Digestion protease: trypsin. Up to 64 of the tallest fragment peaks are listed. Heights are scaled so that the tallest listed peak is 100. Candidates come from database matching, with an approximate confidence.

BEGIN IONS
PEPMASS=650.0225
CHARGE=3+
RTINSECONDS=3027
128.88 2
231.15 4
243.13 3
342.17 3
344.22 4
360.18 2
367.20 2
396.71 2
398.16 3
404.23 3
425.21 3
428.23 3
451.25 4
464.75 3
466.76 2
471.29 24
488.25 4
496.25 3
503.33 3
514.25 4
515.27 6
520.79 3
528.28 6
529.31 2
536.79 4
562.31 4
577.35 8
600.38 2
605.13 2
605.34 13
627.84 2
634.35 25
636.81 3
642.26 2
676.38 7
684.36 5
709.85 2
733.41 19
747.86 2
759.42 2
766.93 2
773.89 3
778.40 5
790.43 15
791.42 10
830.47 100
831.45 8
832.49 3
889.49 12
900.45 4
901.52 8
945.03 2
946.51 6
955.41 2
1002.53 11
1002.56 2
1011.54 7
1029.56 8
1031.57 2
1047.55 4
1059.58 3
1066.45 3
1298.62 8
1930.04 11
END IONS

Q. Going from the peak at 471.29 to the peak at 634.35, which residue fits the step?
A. The interval measures 163.06 and matches tyrosine (Y), residue mass 163.06.

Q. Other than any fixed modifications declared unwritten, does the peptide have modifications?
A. No, none to report.

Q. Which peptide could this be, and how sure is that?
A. KMVFVAGGVGTAPVYPQVK
Est. probability: 0.99

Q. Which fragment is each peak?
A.
471.29	y4
634.35	y5
830.47	y7
901.52	y8
451.25	y8++
1002.56	y9
1059.58	y10
605.34	b5
676.38	b6
733.41	b7
367.20	b7++
790.43	b8
889.49	b9
946.51	b10
1047.55	b11
627.84	y13-H2O++
464.75	b10-H2O++
1029.56	b11-H2O
515.27	b11-H2O++
577.35	a5
488.25	internal VYPQ
684.36	internal PVYPQV

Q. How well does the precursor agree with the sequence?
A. Against the calculated m/z of 650.0290, the error is -10.0 ppm.

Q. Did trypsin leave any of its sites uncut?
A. No cut occurred after K1, so the count is 1.